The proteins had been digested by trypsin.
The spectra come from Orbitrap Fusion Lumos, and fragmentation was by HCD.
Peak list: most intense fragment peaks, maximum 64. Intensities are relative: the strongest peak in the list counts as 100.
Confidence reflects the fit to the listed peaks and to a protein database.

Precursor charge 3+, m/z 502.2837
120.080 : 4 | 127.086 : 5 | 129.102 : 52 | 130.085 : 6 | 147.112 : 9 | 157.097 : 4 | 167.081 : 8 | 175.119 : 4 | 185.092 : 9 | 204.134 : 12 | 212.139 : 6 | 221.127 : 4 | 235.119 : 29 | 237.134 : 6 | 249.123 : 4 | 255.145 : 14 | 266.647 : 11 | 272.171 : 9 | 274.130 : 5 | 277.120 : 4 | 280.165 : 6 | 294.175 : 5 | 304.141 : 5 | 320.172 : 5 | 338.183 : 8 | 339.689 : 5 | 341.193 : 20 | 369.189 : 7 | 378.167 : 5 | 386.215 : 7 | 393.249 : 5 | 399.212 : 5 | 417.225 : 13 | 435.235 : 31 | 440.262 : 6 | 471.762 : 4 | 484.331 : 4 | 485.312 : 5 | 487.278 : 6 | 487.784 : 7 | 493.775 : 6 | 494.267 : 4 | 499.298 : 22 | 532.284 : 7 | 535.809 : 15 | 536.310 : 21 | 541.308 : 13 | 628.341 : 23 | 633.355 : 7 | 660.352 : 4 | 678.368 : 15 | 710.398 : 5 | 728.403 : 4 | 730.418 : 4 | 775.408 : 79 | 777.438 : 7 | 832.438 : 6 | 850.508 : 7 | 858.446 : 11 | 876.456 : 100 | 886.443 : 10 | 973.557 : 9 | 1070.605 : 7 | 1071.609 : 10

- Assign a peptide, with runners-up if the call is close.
  HPSLPPVVHTVHGK
Probability correct: 99%
Could also be: none close

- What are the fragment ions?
  * 129.102 = y1-H2O
* 130.085 = y1-NH3
* 147.112 = y1
* 204.134 = y2
* 235.119 = b2
* 266.647 = b5++
* 304.141 = b3-H2O
* 320.172 = int. VHT-H2O
* 338.183 = int. VHT
* 339.689 = y6++
* 341.193 = y3
* 393.249 = int. PPVV
* 417.225 = b4-H2O
* 435.235 = b4
* 440.262 = y4
* 487.278 = y9++
* 487.784 = y9++ M+1
* 532.284 = b5
* 535.809 = y10++
* 541.308 = y5
* 660.352 = y6-H2O
* 678.368 = y6
* 710.398 = b7-H2O
* 728.403 = b7
* 777.438 = y7
* 973.557 = y9
* 1070.605 = y10